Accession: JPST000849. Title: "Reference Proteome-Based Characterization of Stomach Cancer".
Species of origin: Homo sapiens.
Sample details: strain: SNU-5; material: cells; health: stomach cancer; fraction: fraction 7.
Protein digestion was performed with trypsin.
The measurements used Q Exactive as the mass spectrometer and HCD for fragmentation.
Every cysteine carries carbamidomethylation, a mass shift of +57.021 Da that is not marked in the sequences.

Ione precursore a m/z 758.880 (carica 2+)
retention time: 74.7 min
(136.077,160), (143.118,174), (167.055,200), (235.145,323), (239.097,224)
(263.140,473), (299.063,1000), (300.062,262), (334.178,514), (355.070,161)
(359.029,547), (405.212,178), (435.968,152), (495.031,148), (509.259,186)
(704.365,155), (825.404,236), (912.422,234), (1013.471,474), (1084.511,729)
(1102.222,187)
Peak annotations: y4 (509.259) | y7 (825.404) | y8 (912.422) | y9 (1013.471) | y10 (1084.511) | b2 (263.140) | b3 (334.178) | a2 (235.145) | internal-YAVA (405.212) | imm(Y) (136.077)
First choice: VYAVATSTNTPCAR[+6.0201] [99%]
Mods: a heavy SILAC label on R14
Theoretical neutral mass: 1515.7447 Da
Explained intensity: 52%
Backbone bonds with an ion: 7 of 13
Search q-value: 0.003
Precursor neutral mass: 1515.745 Da